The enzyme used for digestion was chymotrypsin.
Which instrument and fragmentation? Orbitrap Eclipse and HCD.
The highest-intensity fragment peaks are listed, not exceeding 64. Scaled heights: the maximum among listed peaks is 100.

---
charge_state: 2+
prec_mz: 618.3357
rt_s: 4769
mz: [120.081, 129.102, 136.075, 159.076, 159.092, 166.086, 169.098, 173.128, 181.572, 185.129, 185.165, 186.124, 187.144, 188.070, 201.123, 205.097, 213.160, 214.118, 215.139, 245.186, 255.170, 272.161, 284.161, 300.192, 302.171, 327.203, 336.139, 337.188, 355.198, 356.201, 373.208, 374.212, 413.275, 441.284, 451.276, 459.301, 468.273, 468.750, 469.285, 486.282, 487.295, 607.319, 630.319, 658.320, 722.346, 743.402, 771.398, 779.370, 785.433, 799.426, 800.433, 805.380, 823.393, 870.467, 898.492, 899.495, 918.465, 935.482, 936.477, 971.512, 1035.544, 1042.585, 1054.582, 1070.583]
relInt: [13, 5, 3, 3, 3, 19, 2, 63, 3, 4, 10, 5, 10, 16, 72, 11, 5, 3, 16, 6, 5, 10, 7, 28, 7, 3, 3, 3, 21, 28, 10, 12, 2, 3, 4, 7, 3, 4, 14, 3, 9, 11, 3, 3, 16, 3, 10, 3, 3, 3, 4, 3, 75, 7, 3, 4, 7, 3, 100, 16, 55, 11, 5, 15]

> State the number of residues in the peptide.
It contains 11 residues.

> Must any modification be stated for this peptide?
No, none.

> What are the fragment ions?
166.086	y1 +F
607.319	y5
722.346	y6 +D
823.393	y7 +T
936.477	y8 +L
1035.544	y9 +V
201.123	b2 +SL
300.192	b3 +V
413.275	b4 +L
971.512	b9
1070.583	b10 +V
805.380	y7-H2O
918.465	y8-H2O
173.128	a2
1042.585	a10
185.165	int. LV-CO
187.144	int. LT-CO
213.160	int. LV
215.139	int. LT
120.081	immonium F

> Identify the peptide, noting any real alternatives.
1. SLVLTDREGVF, near certain

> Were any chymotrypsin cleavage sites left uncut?
2; cleavage was missed after L2 and L4.